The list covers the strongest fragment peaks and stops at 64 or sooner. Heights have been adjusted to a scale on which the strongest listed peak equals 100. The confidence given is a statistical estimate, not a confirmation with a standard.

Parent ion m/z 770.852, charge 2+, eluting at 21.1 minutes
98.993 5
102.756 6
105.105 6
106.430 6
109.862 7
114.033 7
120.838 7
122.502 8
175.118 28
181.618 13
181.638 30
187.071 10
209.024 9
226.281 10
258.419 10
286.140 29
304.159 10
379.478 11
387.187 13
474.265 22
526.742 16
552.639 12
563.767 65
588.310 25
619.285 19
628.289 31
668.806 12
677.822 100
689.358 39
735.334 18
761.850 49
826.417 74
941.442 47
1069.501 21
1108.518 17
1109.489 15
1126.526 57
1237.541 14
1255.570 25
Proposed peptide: ADVEGQDHTNGIER - 0.99
Modified residues: none; Formula: C61H97N21O26; Calculated monoisotopic mass: 1539.6914 Da; Backbone bonds with an ion: 12 of 13; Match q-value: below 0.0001; Residues the ladder does not order: G11-I12
Fragment annotation:
m/z 175.118: y1
m/z 187.071: b2
m/z 286.140: b3
m/z 304.159: y2
m/z 474.265: y4
m/z 526.742: y9-NH3^2
m/z 563.767: y10^2
m/z 588.310: y5
m/z 628.289: y11^2
m/z 668.806: y12-H2O^2
m/z 677.822: y12^2
m/z 689.358: y6
m/z 735.334: y13^2
m/z 761.850: prec-H2O^2
m/z 826.417: y7
m/z 941.442: y8
m/z 1069.501: y9
m/z 1108.518: y10-H2O
m/z 1109.489: y10-NH3
m/z 1126.526: y10
m/z 1237.541: b12
m/z 1255.570: y11

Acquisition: The sample derives from Arabidopsis thaliana. Sample details: genotype: DCS2 overexpression (YFP tag); treatment: immunoprecipitation bait DCS2 (YFP tag). Proteins were proteolysed with trypsin. Measured on Orbitrap Fusion (HCD).